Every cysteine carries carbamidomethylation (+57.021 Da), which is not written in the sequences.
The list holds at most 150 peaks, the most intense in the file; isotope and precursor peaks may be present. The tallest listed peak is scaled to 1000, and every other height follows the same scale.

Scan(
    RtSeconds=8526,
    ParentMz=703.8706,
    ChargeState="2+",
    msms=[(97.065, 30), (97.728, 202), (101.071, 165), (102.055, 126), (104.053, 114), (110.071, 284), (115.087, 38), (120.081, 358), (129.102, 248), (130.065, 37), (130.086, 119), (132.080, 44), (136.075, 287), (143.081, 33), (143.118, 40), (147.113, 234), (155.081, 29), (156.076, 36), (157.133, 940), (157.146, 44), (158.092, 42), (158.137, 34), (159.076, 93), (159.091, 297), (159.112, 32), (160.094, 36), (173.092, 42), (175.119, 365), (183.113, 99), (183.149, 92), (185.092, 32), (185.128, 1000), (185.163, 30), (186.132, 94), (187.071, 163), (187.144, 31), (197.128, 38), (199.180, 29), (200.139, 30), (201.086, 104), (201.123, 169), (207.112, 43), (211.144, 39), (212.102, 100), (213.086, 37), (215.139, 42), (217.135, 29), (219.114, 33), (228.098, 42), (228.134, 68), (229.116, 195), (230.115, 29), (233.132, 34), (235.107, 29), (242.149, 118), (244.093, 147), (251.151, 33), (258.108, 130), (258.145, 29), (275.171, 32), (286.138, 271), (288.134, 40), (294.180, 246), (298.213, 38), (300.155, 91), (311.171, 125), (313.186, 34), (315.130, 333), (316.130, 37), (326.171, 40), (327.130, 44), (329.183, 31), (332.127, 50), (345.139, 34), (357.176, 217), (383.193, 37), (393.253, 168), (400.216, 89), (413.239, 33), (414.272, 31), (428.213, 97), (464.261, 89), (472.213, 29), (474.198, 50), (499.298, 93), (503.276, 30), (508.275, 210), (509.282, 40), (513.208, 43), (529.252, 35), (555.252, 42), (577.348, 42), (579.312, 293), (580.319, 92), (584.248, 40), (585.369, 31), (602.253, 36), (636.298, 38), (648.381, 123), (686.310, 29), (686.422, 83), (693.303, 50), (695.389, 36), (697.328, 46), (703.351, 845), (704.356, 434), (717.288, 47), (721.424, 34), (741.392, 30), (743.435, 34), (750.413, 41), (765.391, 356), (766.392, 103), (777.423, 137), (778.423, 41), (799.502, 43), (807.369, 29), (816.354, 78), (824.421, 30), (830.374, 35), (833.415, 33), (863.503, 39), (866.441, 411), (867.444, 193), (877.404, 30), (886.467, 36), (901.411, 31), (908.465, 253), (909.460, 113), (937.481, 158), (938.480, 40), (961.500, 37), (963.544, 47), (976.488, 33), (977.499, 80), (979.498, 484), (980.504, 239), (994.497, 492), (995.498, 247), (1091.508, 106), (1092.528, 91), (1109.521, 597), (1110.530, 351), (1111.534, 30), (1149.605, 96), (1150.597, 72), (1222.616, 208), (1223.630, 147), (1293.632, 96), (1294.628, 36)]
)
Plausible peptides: {"LALDGATWADVFK": "confident"}
Modifications: none
Chemical formula: C66H99N15O19
Calculated monoisotopic mass: 1405.7242 Da
Source protein: Putative phospholipase B-like 2 (Plbd2, Q3TCN2)
Order taken from the database: none
Annotation: 147.113 is y1; 294.180 is y2; 393.253 is y3; 508.275 is y4; 579.312 is y5; 765.391 is y6; 383.193 is y6²⁺; 866.441 is y7; 937.481 is y8; 994.497 is y9; 1109.521 is y10; 1222.616 is y11; 1293.632 is y12; 185.128 is b2; 298.213 is b3; 413.239 is b4; 129.102 is y1-H2O; 130.086 is y1-NH3; 976.488 is y9-H2O; 1091.508 is y10-H2O; 157.133 is a2; 155.081 is AT-H2O internal; 159.076 is AD-CO internal; 173.092 is AT internal; 187.071 is AD internal; 201.123 is LD-CO internal; 212.102 is GAT-H2O internal; 229.116 is LD internal; 230.115 is GAT internal; 244.093 is DGA internal; 286.138 is LDG internal; 288.134 is TW internal; 300.155 is ALD internal; 345.139 is DGAT internal; 357.176 is ALDG internal; 474.198 is TWAD internal; 120.081 is immonium F; 159.091 is immonium W; 158.137 is a2 13C; 160.094 is immonium W 13C; 186.132 is b2 13C; 509.282 is y4 13C; 580.319 is y5 13C; 766.392 is y6 13C; 867.444 is y7 13C; 938.480 is y8 13C; 995.498 is y9 13C; 1110.530 is y10 13C; 1111.534 is y10 13C2; 1223.630 is y11 13C; 1294.628 is y12 13C

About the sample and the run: The sample analysed here came from Mus musculus. Sample conditions: material: whole brain; genotype: wild type (Grb2 fl/fl control). Proteins were proteolysed with trypsin. The instrument was Q Exactive Plus, and the fragmentation method was HCD.